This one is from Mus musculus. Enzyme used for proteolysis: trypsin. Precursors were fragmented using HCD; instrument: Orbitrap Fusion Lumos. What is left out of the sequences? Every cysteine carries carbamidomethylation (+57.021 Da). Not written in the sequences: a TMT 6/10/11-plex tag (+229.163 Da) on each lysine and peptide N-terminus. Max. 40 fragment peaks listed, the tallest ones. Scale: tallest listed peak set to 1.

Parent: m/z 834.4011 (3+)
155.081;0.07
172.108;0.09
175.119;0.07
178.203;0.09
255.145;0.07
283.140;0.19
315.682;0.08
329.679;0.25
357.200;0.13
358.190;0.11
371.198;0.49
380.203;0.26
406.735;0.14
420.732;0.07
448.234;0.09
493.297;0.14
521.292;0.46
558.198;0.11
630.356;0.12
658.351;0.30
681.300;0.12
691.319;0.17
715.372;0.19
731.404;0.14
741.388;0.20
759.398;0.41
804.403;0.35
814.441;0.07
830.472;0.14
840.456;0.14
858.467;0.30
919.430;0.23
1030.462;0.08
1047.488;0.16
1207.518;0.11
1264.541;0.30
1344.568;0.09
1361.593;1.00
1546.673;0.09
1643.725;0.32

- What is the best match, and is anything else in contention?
  SGFHTVPGQPGCQDINECLR
Match confidence: 0.99

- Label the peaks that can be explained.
  1361.593 [y11], 371.198 [b5-H2O 2+], 521.292 [b3], 759.398 [b5], 804.403 [y6], 1643.725 [y14], 858.467 [b6], 658.351 [b4], 1264.541 [y10], 380.203 [b5 2+], 329.679 [b4 2+], 919.430 [y7], 741.388 [b5-H2O], 283.140 [internal PGQ], 691.319 [y5], 1047.488 [y8], 731.404 [a5], 830.472 [a6], 840.456 [b6-H2O], 493.297 [a3], 681.300 [y11 2+], 630.356 [a4], 558.198 [internal PGCQD], 1207.518 [y9], 1344.568 [y11-NH3], 1546.673 [y13], 448.234 [y3], 1030.462 [y8-NH3], 155.081 [internal PG], 420.732 [b6-H2O 2+], 175.119 [y1]

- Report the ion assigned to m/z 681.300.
  The m/z 681.300 peak is y11 2+, meaning the last 11 residues (PGCQDINECLR), charge 2+.